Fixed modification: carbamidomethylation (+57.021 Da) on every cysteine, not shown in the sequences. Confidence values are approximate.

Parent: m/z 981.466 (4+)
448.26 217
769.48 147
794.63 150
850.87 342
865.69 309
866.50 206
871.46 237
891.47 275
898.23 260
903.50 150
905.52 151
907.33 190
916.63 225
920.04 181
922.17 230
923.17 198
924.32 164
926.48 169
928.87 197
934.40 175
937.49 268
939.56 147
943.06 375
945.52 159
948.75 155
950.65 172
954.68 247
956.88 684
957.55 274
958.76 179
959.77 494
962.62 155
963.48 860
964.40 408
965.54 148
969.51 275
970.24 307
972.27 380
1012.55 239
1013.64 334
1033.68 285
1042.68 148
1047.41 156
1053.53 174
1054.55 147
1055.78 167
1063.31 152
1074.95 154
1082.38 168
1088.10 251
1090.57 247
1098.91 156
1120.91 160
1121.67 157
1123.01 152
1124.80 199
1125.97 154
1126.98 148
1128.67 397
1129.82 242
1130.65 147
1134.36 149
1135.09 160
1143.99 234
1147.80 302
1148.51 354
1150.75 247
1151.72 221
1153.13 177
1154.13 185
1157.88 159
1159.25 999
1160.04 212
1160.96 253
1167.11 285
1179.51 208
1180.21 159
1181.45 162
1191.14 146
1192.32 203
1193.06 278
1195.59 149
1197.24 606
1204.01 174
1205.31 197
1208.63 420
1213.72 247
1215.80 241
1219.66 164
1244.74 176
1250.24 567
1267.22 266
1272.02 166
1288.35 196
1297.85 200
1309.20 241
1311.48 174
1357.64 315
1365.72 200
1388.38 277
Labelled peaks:
- 448.26: y3
- 850.87: b15++
- 905.52: y7
- 956.88: b17++
- 1013.64: b18++
- 1128.67: b20++
- 1148.51: y9
- 1159.25: b30+++
- 1193.06: b21++
- 1197.24: b31+++
- 1204.01: y20++
- 1250.24: b22++
- 1311.48: y10
- 1388.38: b24++
Top candidate: HDEVHTVPWAENTALLVLTEENLYDQNDDIICR, 99%
Modified residues: only the fixed ones
Calculated mass: 3921.8479 Da
Bonds covered: 12 of 32

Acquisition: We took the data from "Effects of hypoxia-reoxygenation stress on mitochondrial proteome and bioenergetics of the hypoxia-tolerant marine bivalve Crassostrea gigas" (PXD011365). Sample: Magallana gigas. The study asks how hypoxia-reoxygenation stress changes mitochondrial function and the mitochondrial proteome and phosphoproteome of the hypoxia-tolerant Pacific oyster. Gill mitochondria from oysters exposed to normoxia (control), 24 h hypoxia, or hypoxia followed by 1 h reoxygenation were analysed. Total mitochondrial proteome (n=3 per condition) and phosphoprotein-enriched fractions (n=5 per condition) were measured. The sample: material: gill mitochondria; extract: phosphoprotein-enriched mitochondrial proteins. Protease: trypsin. Fragment m/z values are accurate only to about 0.5.